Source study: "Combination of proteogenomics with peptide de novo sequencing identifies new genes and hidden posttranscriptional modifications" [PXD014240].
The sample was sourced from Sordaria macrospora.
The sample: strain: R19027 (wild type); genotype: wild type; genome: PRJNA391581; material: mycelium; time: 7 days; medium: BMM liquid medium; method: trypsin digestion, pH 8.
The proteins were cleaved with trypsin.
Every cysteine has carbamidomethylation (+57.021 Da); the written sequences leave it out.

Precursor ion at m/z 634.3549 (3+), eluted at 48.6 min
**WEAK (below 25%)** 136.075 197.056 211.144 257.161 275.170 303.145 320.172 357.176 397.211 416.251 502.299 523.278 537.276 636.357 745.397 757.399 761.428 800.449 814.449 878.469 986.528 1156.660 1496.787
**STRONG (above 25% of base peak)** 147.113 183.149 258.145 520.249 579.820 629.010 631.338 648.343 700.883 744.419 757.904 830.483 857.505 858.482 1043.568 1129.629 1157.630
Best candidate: YRAEKPLGELIENLQK (secure)
Mods: none | Chemical formula: C85H141N23O26 | Precursor error: +0.6 ppm | Share of listed intensity explained: 73% | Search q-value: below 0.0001 | Residues the ladder does not order: Y1-R2, A3-E4, G8-E9
Assigned peaks:
ion	m/z
Imm-Y	136.075
y1	147.113
PL-CO internal	183.149
PL internal	211.144
y2-H2O	257.161
y2-NH3	258.145
y2	275.170
b2-NH3	303.145
b2	320.172
IEN internal	357.176
y4	502.299
b4	520.249
y5	631.338
b5	648.343
y6	744.419
b6	745.397
b13++	757.399
a7	830.483
y7	857.505
b7	858.482
y9	1043.568
a10	1129.629
y10	1156.660
b10	1157.630
b13-NH3	1496.787